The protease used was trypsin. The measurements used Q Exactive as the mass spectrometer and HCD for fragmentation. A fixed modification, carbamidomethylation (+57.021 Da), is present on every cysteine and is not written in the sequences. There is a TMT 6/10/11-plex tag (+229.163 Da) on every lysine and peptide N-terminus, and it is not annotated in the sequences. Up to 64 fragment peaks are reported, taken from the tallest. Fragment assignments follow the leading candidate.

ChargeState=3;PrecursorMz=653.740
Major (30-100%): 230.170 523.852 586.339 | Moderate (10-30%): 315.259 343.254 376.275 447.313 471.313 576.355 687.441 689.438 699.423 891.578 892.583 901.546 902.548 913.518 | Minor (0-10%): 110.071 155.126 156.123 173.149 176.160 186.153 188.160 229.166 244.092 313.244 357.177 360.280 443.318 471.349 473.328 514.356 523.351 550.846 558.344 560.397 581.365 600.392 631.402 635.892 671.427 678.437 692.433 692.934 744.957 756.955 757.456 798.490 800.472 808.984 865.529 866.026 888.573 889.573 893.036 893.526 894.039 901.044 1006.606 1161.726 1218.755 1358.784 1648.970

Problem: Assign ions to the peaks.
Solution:
230.170 → intact tag
244.092 → int(QD)
315.259 → a1
343.254 → b1
357.177 → int(QDL)
376.275 → y1
443.318 → a2
447.313 → y2
471.313 → b2
471.349 → int(KL)
523.852 → y5++
558.344 → a3
576.355 → y3
581.365 → y6++
586.339 → b3
600.392 → int(KLQ(deam))
635.892 → b7++
671.427 → y4-H2O
678.437 → y8-H2O++
687.441 → y8++
689.438 → y4
692.433 → b8++
692.934 → b8++ isotope
699.423 → b4
744.957 → y9++
756.955 → b9++
757.456 → b9++ isotope
798.490 → b5
800.472 → y10-NH3++
808.984 → y10++
913.518 → b6
1161.726 → y6

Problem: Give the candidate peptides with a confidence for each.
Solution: LQDLVDKLQ(deam)AK
Confidence: 99%

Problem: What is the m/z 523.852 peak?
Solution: It is y5++ at m/z 523.852: the last 5 residues (KLQAK), charge 2+.

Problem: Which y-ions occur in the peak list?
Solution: y1, y2, y3, y4, y5, y6, y8, y9 and y10.

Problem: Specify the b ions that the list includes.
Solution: b1, b2, b3, b4, b5, b6, b7, b8 and b9.